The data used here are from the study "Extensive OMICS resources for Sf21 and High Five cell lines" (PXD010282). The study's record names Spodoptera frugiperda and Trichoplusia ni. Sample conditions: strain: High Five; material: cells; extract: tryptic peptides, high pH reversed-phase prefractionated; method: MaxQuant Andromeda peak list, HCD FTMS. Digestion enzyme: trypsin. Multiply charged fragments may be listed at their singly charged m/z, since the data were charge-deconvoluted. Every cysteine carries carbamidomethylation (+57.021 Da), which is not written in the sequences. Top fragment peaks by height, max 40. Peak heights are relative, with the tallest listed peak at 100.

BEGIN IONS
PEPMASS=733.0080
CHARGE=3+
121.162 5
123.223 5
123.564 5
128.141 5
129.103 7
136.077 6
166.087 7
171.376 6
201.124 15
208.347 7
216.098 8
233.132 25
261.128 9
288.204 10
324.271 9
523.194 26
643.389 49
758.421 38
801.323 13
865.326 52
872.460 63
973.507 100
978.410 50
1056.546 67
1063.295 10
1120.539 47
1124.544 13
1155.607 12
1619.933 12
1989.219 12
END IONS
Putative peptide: M[Dioxidation]LMDPMGGIVM[Oxidation]TNDGNAILR
How sure: 20%
Next best: MLM[Dioxidation]DPMGGIVM[Oxidation]TNDGNAILR (prob. 20%)
These differ only in where the modification sits.
Matched peaks for the first candidate:
TN internal 216.098
y2+ 288.204
b4+ 523.194
y6+ 643.389
y7+ 758.421
b8+ 865.326
y8+ 872.460
y9+ 973.507
b9+ 978.410
y10-CH4SO+ 1056.546
y10+ 1120.539
y11-CH4SO+ 1155.607